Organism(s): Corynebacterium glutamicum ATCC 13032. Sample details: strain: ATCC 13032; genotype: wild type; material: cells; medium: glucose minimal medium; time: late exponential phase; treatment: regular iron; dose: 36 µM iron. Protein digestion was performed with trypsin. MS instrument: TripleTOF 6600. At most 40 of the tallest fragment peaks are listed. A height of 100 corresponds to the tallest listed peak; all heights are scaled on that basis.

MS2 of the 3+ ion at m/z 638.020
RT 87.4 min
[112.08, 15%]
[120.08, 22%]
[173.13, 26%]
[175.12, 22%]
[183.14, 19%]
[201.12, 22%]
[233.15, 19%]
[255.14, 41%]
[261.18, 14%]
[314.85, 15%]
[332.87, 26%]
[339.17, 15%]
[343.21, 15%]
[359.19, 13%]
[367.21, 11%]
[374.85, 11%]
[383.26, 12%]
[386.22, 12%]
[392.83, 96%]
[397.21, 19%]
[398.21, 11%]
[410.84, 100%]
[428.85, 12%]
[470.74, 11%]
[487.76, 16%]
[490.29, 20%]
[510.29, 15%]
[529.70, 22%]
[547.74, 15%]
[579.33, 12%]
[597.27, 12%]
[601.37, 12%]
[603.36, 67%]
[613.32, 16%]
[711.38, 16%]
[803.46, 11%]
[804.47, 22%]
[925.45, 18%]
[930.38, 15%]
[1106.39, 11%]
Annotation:
* 175.12 = y1
* 343.21 = y3
* 603.36 = y5
* 803.46 = y7
* 510.29 = b5
* 711.38 = b7
* 925.45 = b9
* 255.14 = y2-NH3
* 120.08 = imm F
Possible identities:
* LPIADNSVDAITVIFAPR | 0.90
Molecular formula: C87H142N22O26; Bond coverage: 7 of 17; Neutral mass: 1911.038 Da